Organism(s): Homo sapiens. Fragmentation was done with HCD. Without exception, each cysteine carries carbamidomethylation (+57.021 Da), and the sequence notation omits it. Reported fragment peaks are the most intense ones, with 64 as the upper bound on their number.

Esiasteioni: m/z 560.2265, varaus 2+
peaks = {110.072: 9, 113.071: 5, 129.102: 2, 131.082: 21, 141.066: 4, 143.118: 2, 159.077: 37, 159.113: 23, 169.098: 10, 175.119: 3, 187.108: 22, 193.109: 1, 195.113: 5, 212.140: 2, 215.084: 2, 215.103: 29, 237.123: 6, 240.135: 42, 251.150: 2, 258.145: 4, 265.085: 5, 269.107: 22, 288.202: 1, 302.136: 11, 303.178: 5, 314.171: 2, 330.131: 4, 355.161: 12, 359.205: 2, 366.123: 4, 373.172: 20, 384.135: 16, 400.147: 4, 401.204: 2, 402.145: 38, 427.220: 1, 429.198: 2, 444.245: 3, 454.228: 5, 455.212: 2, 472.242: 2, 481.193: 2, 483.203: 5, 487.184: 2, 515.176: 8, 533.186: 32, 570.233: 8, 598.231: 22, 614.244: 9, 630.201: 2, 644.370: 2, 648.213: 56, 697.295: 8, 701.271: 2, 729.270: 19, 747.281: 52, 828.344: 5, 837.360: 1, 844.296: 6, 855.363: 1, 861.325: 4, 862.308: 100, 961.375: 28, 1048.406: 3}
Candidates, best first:
1. ASVDVDMHMD	high
Monoisotopic mass: 1118.4372 Da | Precursor error: +1.1 ppm | Bonds covered: 8 of 9 | Taxon: Homo sapiens | Measured neutral mass: 1118.438 Da | Residues whose order the peaks leave open: M9-D10
Matched peaks: 110.07 imm(H), 131.08 a2+, 141.07 b2-H2O+, 159.08 b2+, 159.11 internal-SV-CO, 169.10 internal-SV-H2O, 187.11 internal-SV, 215.10 internal-VD, 240.14 b3-H2O+, 258.15 b3+, 265.09 y2+, 269.11 internal-MH, 302.14 internal-SVD, 314.17 internal-VDV, 330.13 internal-DVD, 355.16 b4-H2O+, 373.17 b4+, 384.14 y3-H2O+, 400.15 internal-MHM, 401.20 internal-SVDV, 402.15 y3+, 429.20 internal-VDVD, 444.25 a5+, 454.23 b5-H2O+, 472.24 b5+, 481.19 y8++, 483.20 internal-VDMH, 515.18 y4-H2O+, 533.19 y4+, 630.20 y5-H2O+, 648.21 y5+, 729.27 y6-H2O+, 747.28 y6+, 837.36 b8-H2O+, 844.30 y7-H2O+, 855.36 b8+, 862.31 y7+, 961.38 y8+, 1048.41 y9+